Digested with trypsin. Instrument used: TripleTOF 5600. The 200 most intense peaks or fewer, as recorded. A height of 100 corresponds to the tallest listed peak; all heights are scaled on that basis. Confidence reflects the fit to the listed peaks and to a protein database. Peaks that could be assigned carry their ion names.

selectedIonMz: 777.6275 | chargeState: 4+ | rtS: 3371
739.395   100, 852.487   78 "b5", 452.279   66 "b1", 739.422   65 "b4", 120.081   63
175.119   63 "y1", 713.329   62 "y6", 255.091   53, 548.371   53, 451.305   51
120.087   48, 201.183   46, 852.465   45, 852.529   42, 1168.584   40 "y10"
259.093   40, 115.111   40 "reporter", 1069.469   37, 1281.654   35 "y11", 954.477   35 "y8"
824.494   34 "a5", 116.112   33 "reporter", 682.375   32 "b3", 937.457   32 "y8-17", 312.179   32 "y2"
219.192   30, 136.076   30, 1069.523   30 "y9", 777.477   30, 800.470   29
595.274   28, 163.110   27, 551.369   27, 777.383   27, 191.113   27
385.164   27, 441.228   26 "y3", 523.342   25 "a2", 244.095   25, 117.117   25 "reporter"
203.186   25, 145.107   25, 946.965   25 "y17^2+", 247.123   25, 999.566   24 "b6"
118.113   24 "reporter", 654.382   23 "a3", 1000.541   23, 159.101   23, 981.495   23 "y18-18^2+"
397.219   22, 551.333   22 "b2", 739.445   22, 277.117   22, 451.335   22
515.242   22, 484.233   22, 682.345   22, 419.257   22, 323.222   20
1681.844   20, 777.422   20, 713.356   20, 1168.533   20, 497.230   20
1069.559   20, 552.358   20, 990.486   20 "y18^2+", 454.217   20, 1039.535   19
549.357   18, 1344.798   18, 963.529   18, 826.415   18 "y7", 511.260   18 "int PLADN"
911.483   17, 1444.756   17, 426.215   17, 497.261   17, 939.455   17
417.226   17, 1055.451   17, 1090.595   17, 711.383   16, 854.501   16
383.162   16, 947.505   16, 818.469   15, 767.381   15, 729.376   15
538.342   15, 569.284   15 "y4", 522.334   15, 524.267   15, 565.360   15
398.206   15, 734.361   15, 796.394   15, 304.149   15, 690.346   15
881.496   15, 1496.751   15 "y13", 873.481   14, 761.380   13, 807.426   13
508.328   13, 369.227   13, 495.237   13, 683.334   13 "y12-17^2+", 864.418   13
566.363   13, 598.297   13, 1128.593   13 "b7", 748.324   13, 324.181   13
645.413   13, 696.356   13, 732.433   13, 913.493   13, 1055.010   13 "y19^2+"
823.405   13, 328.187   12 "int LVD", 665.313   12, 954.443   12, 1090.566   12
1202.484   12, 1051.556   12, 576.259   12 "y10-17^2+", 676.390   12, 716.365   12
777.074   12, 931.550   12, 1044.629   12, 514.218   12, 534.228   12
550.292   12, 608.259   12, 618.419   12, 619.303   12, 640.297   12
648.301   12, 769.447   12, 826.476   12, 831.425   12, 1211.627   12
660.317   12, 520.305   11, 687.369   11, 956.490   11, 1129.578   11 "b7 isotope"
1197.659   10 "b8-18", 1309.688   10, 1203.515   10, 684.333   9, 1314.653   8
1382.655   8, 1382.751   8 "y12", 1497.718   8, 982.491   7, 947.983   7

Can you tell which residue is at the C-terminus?
Arginine, R.

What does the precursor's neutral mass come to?
Evaluating 4 × (m/z − 1.00728) gives 3106.481 Da.

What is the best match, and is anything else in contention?
[+304.2054]-FVMGLFESPLADNTLVDQLGSQEHR (confidence 99%)

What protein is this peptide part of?
Beta-glucosidase (Ahy_A10g047128, A0A445B1N9), residues 359 to 383; the same sequence is also encoded elsewhere (other genes: 1).

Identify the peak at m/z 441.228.
That peak, m/z 441.228, is y3: the last 3 residues (EHR), charge 1+.